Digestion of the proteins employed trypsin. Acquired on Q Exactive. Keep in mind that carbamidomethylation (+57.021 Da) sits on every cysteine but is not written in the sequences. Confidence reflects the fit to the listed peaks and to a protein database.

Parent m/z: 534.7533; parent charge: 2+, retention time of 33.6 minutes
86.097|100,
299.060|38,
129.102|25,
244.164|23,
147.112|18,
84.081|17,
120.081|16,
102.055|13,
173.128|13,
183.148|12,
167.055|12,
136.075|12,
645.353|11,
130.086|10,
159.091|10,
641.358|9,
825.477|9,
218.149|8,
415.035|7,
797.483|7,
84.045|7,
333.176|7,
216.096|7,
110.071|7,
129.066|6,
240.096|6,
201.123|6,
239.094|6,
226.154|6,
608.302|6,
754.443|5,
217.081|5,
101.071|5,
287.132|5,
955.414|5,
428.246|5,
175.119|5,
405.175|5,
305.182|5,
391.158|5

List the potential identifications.
#1 ISEMFQDAK	confident, 99%

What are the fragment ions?
147.11,y1+
218.15,y2+
333.18,y3+
608.30,y5+
955.41,y8+
201.12,b2+
129.10,y1-H2O+
130.09,y1-NH3+
173.13,a2+
391.16,int FQD
84.05,imm E-H2O
84.08,imm K-NH3
86.10,imm L/I
101.07,imm Q
102.06,imm E
120.08,imm F

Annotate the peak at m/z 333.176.
The peak at m/z 333.176 is assigned to y3+, which represents the last 3 residues (DAK), charge 1+.

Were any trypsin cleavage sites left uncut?
No missed sites.

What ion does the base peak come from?
mz=86.097; ion=imm L/I; description=the immonium ion of leucine or isoleucine

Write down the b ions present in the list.
b2.